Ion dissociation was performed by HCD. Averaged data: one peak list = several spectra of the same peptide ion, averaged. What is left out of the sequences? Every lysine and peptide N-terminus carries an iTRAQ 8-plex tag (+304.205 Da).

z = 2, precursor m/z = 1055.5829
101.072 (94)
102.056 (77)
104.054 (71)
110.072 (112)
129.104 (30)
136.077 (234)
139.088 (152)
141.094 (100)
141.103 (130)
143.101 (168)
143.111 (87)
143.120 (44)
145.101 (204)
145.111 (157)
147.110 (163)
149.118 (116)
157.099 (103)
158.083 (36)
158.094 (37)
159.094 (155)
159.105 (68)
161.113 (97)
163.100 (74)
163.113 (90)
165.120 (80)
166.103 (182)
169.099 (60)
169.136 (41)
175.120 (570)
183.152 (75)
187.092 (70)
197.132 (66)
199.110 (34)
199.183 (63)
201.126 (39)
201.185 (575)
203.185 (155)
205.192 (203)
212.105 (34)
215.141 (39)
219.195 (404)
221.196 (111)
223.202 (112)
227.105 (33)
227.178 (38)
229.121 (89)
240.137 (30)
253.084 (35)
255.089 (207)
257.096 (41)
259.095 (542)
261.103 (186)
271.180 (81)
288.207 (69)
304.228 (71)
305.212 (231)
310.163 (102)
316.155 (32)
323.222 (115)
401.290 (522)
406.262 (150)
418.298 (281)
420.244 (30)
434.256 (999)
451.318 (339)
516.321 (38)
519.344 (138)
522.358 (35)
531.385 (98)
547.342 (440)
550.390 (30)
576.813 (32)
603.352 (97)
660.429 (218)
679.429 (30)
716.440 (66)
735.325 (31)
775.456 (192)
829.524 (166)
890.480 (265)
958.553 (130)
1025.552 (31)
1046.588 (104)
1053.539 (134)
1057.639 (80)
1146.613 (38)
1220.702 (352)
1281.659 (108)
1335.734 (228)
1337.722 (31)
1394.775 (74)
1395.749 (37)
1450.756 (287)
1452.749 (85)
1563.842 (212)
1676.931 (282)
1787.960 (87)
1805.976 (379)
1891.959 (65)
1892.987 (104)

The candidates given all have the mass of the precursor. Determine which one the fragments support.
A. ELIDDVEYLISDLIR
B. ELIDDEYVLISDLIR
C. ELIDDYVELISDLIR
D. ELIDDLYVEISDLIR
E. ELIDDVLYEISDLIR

C
Matched fragment ions of the b and y series: 19 for A, 19 for B, 22 for C, 17 for D and 17 for E.

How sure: 0.99
Ion assignments:
| m/z | ion |
|---|---|
| 434.256 | b1+ |
| 175.120 | y1+ |
| 401.290 | y3+ |
| 547.342 | b2+ |
| 1220.702 | y10+ |
| 1450.756 | y12+ |
| 1676.931 | y14+ |
| 890.480 | b5+ |
| 136.077 | imm(Y) |
| 305.212 | whole tag |
| 1335.734 | y11+ |
| 660.429 | b3+ |
| 1563.842 | y13+ |
| 775.456 | b4+ |
| 829.524 | y7+ |
| 406.262 | a1+ |
| 519.344 | a2+ |
| 1053.539 | b6+ |
| 958.553 | y8+ |
| 1281.659 | b8+ |
| 1046.588 | p-H2O++ |
| 603.352 | y5+ |
| 229.121 | ID internal |
| 271.180 | y2-NH3+ |
| 1057.639 | y9+ |
| 102.056 | imm(E) |
| 1394.775 | b9+ |
| 288.207 | y2+ |
| 716.440 | y6+ |
| 199.183 | LI-CO internal |
| 201.126 | IS internal |
| 227.178 | LI internal |
| 516.321 | y4+ |
| 158.094 | y1-NH3+ |
| 316.155 | ISD internal |
| 1025.552 | a6+ |